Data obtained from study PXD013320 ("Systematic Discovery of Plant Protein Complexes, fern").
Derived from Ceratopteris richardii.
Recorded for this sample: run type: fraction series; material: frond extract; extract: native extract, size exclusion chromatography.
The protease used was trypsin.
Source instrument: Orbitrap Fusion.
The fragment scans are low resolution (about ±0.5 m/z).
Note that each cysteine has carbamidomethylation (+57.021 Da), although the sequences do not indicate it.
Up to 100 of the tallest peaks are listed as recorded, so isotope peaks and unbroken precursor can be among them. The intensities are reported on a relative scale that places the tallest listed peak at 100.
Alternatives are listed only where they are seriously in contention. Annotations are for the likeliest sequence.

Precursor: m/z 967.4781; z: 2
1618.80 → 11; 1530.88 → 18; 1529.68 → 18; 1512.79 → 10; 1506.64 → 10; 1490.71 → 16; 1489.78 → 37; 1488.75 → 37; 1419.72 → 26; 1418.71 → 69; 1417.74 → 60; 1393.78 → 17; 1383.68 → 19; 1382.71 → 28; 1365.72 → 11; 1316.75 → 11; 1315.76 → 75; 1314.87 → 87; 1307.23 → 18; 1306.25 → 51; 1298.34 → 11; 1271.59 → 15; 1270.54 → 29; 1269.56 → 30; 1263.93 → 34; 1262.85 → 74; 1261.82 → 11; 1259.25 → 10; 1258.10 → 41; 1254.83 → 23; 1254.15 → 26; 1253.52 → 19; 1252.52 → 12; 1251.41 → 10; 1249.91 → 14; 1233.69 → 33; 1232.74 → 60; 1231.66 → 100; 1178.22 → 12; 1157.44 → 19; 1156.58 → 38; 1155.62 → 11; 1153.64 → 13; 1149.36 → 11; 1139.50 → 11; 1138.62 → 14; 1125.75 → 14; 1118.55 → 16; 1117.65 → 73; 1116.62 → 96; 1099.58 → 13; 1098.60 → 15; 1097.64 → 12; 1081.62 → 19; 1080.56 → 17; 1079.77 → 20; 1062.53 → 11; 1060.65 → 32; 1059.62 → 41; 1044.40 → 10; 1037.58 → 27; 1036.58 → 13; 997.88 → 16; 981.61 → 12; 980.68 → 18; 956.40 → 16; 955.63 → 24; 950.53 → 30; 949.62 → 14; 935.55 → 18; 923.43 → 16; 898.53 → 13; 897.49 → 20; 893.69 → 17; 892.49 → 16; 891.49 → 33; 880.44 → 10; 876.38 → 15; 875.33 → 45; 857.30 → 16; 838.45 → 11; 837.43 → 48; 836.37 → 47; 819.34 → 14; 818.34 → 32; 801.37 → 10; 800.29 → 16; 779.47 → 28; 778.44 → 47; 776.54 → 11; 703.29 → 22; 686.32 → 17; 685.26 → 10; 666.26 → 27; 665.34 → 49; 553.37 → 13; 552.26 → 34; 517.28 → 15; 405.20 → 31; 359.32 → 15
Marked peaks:
* 1231.66 = y12
* 1116.62 = y11
* 1117.65 = y11 13C
* 1232.74 = y12 13C
* 1417.74 = y13
* 665.34 = y6
* 778.44 = y7
* 875.33 = b8
* 1059.62 = y10
* 1156.58 = b11
* 1489.78 = y14 13C
* 1488.75 = y14
* 552.26 = y5
* 891.49 = y8
* 818.34 = b7
* 1060.65 = y10 13C
* 405.20 = y4
* 1269.56 = b12
* 1270.54 = b12 13C
* 1382.71 = b13
* 779.47 = y7 13C
* 666.26 = y6 13C
* 703.29 = b6
* 1157.44 = b11 13C
* 1383.68 = b13 13C
* 1529.68 = b14
* 686.32 = b6-NH3
* 892.49 = y8 13C
* 800.29 = b7-H2O
* 857.30 = b8-H2O
* 1098.60 = y11-H2O
* 876.38 = b8 13C
* 517.28 = b5
* 819.34 = b7 13C
* 553.37 = y5 13C
* 1252.52 = b12-NH3
* 1365.72 = b13-NH3
* 1512.79 = b14-NH3
* 685.26 = b6-H2O
Rank 1: GQMEAWDGPALLLFSNGK
P(correct): 99%
Molecular formula: C87H132N22O26S; Mass error: +0.7 ppm; Intensity explained: 48%; Backbone bonds with an ion: 10 of 17; From protein: glutamate synthase (ferredoxin) (KP509_38G027700, A0A8T2Q2J3); Residues: 424-441; Observed mass: 1932.942 Da; Order not shown by the fragments: G1-E4, P9-A10, S15-K18